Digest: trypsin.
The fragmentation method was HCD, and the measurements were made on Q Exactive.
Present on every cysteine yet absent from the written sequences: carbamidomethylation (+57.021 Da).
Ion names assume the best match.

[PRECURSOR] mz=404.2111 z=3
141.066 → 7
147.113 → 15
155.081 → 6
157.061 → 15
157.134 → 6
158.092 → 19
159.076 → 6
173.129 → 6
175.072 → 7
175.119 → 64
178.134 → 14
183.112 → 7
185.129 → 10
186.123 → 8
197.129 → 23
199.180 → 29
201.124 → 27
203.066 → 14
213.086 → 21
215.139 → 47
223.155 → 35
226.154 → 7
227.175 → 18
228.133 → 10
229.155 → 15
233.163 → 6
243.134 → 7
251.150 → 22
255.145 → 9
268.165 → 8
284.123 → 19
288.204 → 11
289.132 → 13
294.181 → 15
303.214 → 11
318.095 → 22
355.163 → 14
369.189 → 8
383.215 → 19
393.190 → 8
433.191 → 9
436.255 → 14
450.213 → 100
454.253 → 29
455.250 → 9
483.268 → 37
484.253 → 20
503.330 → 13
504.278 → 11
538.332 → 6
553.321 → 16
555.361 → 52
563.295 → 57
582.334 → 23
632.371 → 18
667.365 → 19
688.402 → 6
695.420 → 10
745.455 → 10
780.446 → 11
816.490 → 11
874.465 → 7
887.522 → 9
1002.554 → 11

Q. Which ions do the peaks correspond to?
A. [(175.119, "y1 +R"), (383.215, "y3 +AH"), (454.253, "y4 +A"), (553.321, "y5 +V"), (667.365, "y6 +N"), (780.446, "y7 +I"), (203.066, "b2 +SD"), (318.095, "b3 +D"), (158.092, "y1-NH3"), (175.072, "a2")]

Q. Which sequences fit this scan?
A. SDDIINVAAHR
Certainty: 0.99

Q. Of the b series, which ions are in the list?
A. b2 and b3.

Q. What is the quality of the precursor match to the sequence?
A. Theory gives m/z 404.2107; the error is then +1.0 ppm.

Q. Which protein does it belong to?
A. Acyl-CoA synthetase short-chain family member 3, mitochondrial (MMYC01_208079, A0A175VYR7), residues 536 to 546.